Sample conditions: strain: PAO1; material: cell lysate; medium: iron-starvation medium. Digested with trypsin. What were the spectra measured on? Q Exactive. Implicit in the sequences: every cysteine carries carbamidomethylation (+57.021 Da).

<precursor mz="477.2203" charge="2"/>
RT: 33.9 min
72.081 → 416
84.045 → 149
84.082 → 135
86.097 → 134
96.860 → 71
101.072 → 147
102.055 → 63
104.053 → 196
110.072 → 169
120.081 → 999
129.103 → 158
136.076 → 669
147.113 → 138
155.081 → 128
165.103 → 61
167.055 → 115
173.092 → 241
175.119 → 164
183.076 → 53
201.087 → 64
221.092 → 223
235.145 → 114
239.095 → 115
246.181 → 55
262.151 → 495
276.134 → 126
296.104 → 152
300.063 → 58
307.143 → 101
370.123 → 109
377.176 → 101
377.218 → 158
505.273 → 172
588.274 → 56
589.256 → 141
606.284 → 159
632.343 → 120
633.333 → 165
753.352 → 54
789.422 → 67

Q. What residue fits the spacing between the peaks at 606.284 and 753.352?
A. The gap equals 147.068 and corresponds to phenylalanine (F), which has a residue mass of 147.068.

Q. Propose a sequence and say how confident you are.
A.
* EAFQTDSR (prob. 0.99)

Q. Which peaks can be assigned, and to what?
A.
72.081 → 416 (none)
84.045 → 149 (imm. E-H2O)
84.082 → 135 (none)
86.097 → 134 (none)
96.860 → 71 (none)
101.072 → 147 (imm. Q)
102.055 → 63 (a1+)
104.053 → 196 (none)
110.072 → 169 (none)
120.081 → 999 (imm. F)
129.103 → 158 (none)
136.076 → 669 (none)
147.113 → 138 (none)
155.081 → 128 (none)
165.103 → 61 (none)
167.055 → 115 (none)
173.092 → 241 (a2+)
175.119 → 164 (y1+)
183.076 → 53 (b2-H2O+)
201.087 → 64 (b2+)
221.092 → 223 (none)
235.145 → 114 (none)
239.095 → 115 (none)
246.181 → 55 (none)
262.151 → 495 (y2+)
276.134 → 126 (none)
296.104 → 152 (none)
300.063 → 58 (none)
307.143 → 101 (none)
370.123 → 109 (none)
377.176 → 101 (y3+)
377.218 → 158 (none)
505.273 → 172 (none)
588.274 → 56 (y5-H2O+)
589.256 → 141 (y5-NH3+)
606.284 → 159 (y5+)
632.343 → 120 (none)
633.333 → 165 (none)
753.352 → 54 (y6+)
789.422 → 67 (none)

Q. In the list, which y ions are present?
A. y1, y2, y3, y5 and y6.